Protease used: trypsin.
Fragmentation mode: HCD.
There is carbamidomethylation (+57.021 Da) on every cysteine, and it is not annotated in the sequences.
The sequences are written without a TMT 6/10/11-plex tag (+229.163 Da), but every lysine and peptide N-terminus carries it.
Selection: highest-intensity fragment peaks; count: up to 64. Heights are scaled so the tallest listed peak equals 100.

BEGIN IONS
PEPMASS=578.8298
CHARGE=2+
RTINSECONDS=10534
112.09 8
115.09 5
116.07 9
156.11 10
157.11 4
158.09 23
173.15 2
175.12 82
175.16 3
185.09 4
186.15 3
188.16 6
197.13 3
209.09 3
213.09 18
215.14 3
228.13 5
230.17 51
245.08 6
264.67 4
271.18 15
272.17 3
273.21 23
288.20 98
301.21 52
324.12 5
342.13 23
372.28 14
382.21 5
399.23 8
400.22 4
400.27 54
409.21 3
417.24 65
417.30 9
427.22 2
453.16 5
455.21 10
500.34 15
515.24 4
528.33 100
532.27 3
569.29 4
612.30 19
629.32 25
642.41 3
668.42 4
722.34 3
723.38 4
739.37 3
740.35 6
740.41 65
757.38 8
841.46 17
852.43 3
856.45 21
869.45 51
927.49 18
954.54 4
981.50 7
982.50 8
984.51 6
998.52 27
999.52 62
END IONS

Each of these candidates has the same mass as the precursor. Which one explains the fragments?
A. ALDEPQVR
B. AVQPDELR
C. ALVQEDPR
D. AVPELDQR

Final answer: B, AVQPDELR.

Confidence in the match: confident, 99%
Fragment annotation: 112.09 = imm(R-NH3), 157.11 = y1-H2O, 158.09 = y1-NH3, 175.12 = y1, 185.09 = internal PD-CO, 213.09 = internal PD, 228.13 = internal VQ, 230.17 = intact tag, 245.08 = internal DE, 271.18 = y2-NH3, 273.21 = a1, 288.20 = y2, 301.21 = b1, 324.12 = internal PDE-H2O, 342.13 = internal PDE, 372.28 = a2, 399.23 = y3-H2O, 400.22 = y3-NH3, 400.27 = b2, 417.24 = y3, 455.21 = internal PDEL, 500.34 = a3, 515.24 = y4-NH3, 528.33 = b3, 532.27 = y4, 612.30 = y5-NH3, 629.32 = y5, 723.38 = b5-NH3, 739.37 = y6-H2O, 740.35 = y6-NH3, 740.41 = b5, 757.38 = y6, 841.46 = a6, 852.43 = b6-NH3, 856.45 = y7, 869.45 = b6